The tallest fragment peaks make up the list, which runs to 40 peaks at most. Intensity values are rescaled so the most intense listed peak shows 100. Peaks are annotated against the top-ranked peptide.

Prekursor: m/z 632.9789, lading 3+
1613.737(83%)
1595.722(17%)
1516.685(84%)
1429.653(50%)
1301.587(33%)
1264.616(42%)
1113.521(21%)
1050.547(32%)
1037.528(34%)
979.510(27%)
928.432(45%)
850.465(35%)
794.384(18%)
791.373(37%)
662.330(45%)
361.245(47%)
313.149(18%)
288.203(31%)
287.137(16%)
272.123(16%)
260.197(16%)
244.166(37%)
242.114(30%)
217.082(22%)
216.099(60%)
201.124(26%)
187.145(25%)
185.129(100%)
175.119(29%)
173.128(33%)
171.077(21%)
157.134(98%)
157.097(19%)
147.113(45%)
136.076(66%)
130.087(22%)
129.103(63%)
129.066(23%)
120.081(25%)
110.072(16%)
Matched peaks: 175.119 is y1 +R; 288.203 is y2 +L; 662.330 is y5 +AC(+71.04)E; 791.373 is y6 +E; 928.432 is y7 +H; 1113.521 is y9 +GQ; 1301.587 is y11 +ST; 1429.653 is y13 +GA; 1516.685 is y14 +S; 1613.737 is y15 +P; 185.129 is b2 +AI; 1595.722 is y15-H2O; 157.134 is a2; 129.066 is int GA; 216.099 is int SGA; 242.114 is int PSG; 287.137 is int TGQ; 313.149 is int PSGA; 110.072 is imm H
Likeliest peptide: AIVPSGASTGQHEAC(+71.04)ELR (confidence 70%)
Observed mass: 1895.915 Da

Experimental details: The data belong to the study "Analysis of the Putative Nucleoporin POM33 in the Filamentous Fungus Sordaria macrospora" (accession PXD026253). Material from Sordaria macrospora was analysed. Recorded for this sample: material: mycelium; medium: biomalt maize medium (BMM), liquid; time: 3 days growth; extract: anti-TagRFP-T pulldown, in-gel tryptic digest. The enzyme used for digestion was trypsin. The measurements were made on Q Exactive HF. Fragment m/z values are singly charged equivalents where a charge could be assigned, and as recorded otherwise.